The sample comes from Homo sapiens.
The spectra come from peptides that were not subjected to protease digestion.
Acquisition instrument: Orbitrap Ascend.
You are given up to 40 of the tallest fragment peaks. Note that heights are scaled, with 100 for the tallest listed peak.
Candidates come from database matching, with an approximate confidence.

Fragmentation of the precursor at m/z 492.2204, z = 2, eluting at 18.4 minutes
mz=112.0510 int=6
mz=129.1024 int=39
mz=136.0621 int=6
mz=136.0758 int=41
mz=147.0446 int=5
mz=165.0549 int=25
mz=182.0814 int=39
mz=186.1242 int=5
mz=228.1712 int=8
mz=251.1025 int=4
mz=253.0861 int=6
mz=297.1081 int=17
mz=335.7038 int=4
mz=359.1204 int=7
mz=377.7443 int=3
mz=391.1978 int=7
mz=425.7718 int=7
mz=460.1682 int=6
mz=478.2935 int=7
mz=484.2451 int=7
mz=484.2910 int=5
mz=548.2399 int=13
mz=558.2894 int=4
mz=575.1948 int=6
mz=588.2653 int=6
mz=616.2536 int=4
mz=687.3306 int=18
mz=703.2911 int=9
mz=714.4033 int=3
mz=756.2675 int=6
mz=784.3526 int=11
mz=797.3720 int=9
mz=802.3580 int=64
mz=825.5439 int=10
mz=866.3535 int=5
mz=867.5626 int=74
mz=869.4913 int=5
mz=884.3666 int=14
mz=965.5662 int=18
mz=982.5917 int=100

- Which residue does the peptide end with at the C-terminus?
  Tyrosine, Y.

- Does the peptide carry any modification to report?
  No, nothing to report.

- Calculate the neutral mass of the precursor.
  982.426 Da [(m/z − 1.00728) × 2].

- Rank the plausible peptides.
  VKSEGGEDY - almost certain

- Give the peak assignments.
  182.0814 y1 | 297.1081 y2 | 756.2675 y7 | 884.3666 y8 | 228.1712 b2 | 558.2894 b6 | 687.3306 b7 | 802.3580 b8 | 866.3535 y8-H2O | 484.2451 b5-NH3 | 784.3526 b8-H2O | 359.1204 internal GGED | 136.0758 immonium Y